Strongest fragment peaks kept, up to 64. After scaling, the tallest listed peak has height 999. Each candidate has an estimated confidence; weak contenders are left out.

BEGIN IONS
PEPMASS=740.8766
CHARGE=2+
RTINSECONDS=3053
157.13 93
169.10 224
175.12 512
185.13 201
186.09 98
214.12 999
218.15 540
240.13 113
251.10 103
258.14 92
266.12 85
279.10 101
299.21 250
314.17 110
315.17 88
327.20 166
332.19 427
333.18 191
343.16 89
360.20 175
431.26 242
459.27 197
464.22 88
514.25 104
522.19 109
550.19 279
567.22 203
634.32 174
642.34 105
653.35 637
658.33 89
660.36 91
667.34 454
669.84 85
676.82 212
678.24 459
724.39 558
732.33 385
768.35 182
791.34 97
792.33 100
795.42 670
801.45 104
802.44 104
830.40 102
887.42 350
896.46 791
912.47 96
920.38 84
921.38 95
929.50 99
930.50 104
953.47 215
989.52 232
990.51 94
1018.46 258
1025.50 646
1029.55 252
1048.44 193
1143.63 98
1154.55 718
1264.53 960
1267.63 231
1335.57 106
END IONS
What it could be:
1. AAALEETAAGHVNAR, 99%
Molecular formula: C61H101N21O22
Calculated mass: 1479.7430 Da
Precursor mass error: -2.9 ppm
Organism: Ruegeria pomeroyi
Marked peaks: {"internal AL-28": 157.13, "y(1)": 175.12, "internal AL": 185.13, "internal NA": 186.09, "b(3)": 214.12, "internal AGH": 266.12, "a(4)": 299.21, "internal ALE": 314.17, "b(4)": 327.20, "y(3)": 360.20, "y(4)": 459.27, "y(12)^2": 634.32, "y(6)": 653.35, "y(13)^2": 669.84, "y(7)": 724.39, "y(8)": 795.42, "y(9)": 896.46, "y(10)": 1025.50, "y(11)": 1154.55, "y(12)": 1267.63}

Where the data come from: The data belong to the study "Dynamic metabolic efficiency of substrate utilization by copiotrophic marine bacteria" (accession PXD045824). The study's record names Alteromonas macleodii and Ruegeria pomeroyi DSS-3. The protease here was trypsin. Run on Orbitrap Fusion.